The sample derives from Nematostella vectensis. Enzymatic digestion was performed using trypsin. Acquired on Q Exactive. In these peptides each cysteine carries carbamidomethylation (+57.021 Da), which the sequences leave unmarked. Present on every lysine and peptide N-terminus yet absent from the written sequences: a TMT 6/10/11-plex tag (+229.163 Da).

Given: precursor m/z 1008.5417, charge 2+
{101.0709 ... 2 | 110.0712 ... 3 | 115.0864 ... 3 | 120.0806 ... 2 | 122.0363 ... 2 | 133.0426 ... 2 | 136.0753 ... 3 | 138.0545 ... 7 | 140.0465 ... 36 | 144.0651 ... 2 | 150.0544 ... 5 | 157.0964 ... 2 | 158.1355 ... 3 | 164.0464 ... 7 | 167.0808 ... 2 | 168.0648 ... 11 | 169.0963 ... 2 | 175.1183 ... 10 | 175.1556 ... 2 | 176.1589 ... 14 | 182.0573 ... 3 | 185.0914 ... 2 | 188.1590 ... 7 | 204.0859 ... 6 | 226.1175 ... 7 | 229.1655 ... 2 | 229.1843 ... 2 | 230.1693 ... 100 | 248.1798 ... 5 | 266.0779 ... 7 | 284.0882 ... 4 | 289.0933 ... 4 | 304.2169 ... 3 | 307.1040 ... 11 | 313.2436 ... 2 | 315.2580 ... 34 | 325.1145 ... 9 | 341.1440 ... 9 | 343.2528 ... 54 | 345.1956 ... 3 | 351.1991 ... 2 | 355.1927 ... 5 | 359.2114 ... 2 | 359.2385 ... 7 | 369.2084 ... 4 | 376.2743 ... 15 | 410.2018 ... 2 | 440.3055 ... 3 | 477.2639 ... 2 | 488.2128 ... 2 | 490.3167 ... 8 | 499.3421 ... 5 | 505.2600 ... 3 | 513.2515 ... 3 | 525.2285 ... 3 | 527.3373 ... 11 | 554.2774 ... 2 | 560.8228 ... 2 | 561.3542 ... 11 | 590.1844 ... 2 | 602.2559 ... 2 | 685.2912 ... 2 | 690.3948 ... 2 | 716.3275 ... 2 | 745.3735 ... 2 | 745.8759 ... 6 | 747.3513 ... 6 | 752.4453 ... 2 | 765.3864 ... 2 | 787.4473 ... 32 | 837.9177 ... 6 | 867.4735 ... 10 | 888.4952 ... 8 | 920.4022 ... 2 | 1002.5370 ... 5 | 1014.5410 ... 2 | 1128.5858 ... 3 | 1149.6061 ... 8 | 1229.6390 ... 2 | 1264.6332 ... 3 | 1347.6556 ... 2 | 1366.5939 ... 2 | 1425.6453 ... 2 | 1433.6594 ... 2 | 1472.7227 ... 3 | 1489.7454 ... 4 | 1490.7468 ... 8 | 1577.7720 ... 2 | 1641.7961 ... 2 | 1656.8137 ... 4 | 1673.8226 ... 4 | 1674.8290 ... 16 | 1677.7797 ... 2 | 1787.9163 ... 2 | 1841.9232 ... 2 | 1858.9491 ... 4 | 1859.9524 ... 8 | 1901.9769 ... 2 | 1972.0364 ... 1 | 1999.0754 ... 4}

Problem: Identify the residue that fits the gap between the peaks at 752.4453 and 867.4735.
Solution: A difference of 115.0282 is observed; it matches aspartate (D), residue mass 115.0269.

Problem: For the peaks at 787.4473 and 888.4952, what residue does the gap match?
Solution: A gap of 101.0479 fits threonine (T), residue mass 101.0477.

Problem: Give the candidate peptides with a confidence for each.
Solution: LPSPQDFNTPEANK [99%]

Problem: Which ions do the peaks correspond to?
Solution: Q immonium (101.0709); F immonium (120.0806); whole tag (230.1693); a1 (315.2580); PQD internal (341.1440); b1 (343.2528); y1 (376.2743); PSPQ internal (410.2018); b2 (440.3055); PQDF internal (488.2128); y2 (490.3167); a3 (499.3421); PSPQD internal (525.2285); b3 (527.3373); y3 (561.3542); PQDFN internal (602.2559); y4 (690.3948); y11++ (745.3735); b5 (752.4453); y5 (787.4473); b6 (867.4735); y6 (888.4952); y7 (1002.5370); b7 (1014.5410); b8 (1128.5858); y8 (1149.6061); b9 (1229.6390); y9 (1264.6332); y11-NH3 (1472.7227); y11 (1489.7454); y13-NH3 (1656.8137); y13 (1673.8226)

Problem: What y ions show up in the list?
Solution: y1, y2, y3, y4, y5, y6, y7, y8, y9, y11 and y13.